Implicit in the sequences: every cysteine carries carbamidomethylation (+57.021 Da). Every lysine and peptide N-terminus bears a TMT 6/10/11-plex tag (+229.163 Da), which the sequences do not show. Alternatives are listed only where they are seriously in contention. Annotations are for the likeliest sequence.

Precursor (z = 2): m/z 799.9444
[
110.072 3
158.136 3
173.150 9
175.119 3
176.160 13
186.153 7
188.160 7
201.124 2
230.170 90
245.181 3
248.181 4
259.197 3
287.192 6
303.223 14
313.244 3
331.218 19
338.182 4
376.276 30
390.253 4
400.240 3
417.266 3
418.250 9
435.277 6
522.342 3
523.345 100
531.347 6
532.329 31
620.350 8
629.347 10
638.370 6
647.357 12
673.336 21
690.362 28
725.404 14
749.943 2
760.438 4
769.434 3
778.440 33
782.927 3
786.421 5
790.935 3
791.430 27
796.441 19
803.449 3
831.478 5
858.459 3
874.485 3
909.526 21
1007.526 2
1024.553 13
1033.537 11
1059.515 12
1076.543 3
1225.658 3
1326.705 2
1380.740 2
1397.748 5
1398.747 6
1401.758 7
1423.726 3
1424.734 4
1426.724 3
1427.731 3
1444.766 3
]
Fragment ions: whole tag = 230.17; a1+ = 303.22; b1+ = 331.22; y1+ = 376.28; a2+ = 390.25; b2-H2O+ = 400.24; b2+ = 418.25; y2+ = 523.35; y3+ = 638.37; b4-NH3+ = 673.34; b4+ = 690.36; y4+ = 725.40; b5-NH3+ = 786.42; prec-H2O++ = 790.94; prec-NH3++ = 791.43; y5+ = 796.44; b5+ = 803.45; b6+ = 874.49; y6+ = 909.53; y7-NH3+ = 1007.53; y7+ = 1024.55; b8-NH3+ = 1059.52; b8+ = 1076.54
Proposed sequence: TSR[+0.9840]DIASDFK
Match confidence: very likely, 90%
Other candidates: none close
Share of listed intensity explained: 63% | Cleavages seen: 9 of 9 | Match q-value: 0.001 | Protein: Nebulin (Neb, A0A571BF58) | Residues: 2293-2302 | Species: Mus musculus | Order not fixed by the main ion series: none

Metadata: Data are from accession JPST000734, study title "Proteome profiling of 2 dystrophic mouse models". Organism of origin: Mus musculus. Proteome profiling of tibialis anterior muscle from wild-type C57BL/6 mice and two dystrophin-deficient Duchenne muscular dystrophy models (mdx and mdx52) at three ages, with three mice per group. Each age was analysed as one TMT10 set containing all three genotypes, then fractionated by peptide isoelectric focusing. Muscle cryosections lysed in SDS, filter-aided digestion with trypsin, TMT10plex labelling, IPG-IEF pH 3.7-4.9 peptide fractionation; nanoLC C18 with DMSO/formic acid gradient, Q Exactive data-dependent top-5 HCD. The protein sample was treated with trypsin for digestion. Data were collected with HCD fragmentation on Q Exactive.